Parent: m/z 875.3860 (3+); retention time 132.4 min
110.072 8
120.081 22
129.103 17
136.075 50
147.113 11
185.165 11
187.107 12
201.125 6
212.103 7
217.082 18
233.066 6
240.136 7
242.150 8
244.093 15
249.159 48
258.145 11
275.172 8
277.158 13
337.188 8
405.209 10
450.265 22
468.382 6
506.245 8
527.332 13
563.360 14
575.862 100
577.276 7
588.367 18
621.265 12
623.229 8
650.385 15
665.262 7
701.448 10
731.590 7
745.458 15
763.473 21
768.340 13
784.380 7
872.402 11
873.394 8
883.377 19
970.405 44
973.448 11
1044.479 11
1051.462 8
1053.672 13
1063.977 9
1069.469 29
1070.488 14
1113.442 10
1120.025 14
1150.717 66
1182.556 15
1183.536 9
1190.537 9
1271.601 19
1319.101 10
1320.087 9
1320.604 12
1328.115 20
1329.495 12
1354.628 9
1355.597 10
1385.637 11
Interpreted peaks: 147.113 y1 +K; 506.245 y4 +TEE; 621.265 y5 +D; 768.340 y6 +F; 883.377 y7 +D; 970.405 y8 +S; 1069.469 y9 +V; 1182.556 y10 +L; 217.082 b2 +SE; 1329.495 b11; 129.103 y1-H2O; 258.145 y2-H2O; 1051.462 y9-H2O; 120.081 Imm-F; 136.075 Imm-Y
Likeliest peptide: SELDFDTDQYDILVSDFDTEEK (90%)
PTMs: none
Chemical formula: C114H166N24O47
Monoisotopic mass: 2623.1337 Da
Precursor error: +0.9 ppm
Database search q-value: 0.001
Precursor neutral mass: 2623.136 Da

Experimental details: The protein sample was treated with trypsin for digestion. For these spectra the fragmentation method was HCD.